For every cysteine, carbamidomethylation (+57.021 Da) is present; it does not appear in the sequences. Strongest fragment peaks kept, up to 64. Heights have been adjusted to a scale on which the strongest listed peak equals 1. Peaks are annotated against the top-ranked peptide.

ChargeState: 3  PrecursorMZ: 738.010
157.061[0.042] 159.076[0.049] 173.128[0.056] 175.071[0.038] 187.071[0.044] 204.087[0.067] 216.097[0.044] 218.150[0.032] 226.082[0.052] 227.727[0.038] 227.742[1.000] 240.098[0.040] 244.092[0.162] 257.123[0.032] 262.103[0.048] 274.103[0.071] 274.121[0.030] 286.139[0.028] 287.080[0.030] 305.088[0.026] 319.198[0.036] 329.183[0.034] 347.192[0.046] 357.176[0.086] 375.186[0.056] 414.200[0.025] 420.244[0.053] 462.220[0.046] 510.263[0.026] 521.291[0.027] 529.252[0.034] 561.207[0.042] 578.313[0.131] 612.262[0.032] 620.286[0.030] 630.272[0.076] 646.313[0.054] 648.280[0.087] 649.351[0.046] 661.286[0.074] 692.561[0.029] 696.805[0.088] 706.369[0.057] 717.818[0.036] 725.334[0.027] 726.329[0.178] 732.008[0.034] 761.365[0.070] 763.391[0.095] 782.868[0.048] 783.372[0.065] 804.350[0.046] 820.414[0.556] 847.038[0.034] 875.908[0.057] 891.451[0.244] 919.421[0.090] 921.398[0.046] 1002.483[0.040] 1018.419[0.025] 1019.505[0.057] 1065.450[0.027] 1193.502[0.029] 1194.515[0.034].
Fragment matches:
y2 +AK	218.15
y3 +T	319.20
y4 +T	420.24
y5 +T	521.29
y6 +G	578.31
y7 +A	649.35
y8 +G	706.37
y9 +G	763.39
y10 +G	820.41
y11 +A	891.45
y12 +Q	1019.51
y12 2+	510.26
y15 2+ +GSQ	646.31
y16 2+ +C	726.33
y17 2+ +I	782.87
y19 2+ +GE	875.91
y20 2+ +S	919.42
b2 +SS	175.07
b3 +S	262.10
b4 +I	375.19
b5 +S	462.22
b7 +GE	648.28
b8 +I	761.37
b9 +C	921.40
b11 +GS	1065.45
b12 +Q	1193.50
y12-NH3	1002.48
y16-NH3 2+	717.82
b2-H2O	157.06
b3-H2O	244.09
b4-H2O	357.18
b7-H2O	630.27
a4	347.19
a7	620.29
prec-H2O 3+	732.01
int(GT)	159.08
int(GE)	187.07
int(SQ)	216.10
int(QQ)	257.12
int(SGE)	274.10
int(IC)	274.12
int(CGS-H2O)	287.08
int(CGS)	305.09
y17 2+ M+1	783.37
b12 M+1	1194.52
Interpretation: SSSISGEICGSQQAGGGAGTTTAK
Confidence: 0.99
Chemical formula: C86H146N28O38S
Matched intensity: 64%

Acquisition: The digestion used trypsin. The method of fragmentation was HCD.